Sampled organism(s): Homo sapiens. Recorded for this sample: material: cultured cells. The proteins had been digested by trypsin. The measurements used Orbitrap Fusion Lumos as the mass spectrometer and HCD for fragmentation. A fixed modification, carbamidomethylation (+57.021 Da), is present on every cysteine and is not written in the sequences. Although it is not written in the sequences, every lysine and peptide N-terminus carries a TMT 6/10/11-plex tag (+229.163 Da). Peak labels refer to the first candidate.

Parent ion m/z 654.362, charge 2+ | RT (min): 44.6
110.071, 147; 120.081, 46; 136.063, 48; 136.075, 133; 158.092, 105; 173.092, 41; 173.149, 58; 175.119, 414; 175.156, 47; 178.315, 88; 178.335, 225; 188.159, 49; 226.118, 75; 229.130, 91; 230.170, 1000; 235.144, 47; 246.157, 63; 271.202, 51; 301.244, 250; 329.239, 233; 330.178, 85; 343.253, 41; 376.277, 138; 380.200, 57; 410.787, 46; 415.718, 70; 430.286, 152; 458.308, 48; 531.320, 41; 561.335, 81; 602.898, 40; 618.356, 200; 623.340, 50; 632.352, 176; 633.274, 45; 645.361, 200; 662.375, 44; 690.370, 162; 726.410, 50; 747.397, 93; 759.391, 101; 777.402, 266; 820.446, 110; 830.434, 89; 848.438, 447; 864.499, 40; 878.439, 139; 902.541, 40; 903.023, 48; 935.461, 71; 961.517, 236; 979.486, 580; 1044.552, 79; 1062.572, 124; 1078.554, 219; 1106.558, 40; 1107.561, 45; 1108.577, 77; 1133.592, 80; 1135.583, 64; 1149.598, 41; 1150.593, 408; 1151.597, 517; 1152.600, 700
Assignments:
175.119: y1 +R
246.157: y2 +A
531.320: y5 +ALT
618.356: y6 +S
747.397: y7 +E
878.439: y8 +M
979.486: y9 +T
329.239: b1 +V
430.286: b2 +T
690.370: b4 +ME
777.402: b5 +S
848.438: b6 +A
961.517: b7 +L
1062.572: b8 +T
158.092: y1-NH3
229.130: y2-NH3
330.178: y3-NH3
759.391: b5-H2O
830.434: b6-H2O
1044.552: b8-H2O
301.244: a1
662.375: a4
820.446: a6
645.361: precursor-H2O^2
173.092: internal TA
230.170: tag ion
First choice: VTMESALTAR
Match confidence: 0.99
Chemical formula: C52[13C]4H99N14[15N]O18S
Cleavages seen: 9 of 9
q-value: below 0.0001
Protein match: Unconventional myosin-Ic (MYO1C, O00159)
Organism: Homo sapiens
Residues whose order the peaks leave open: none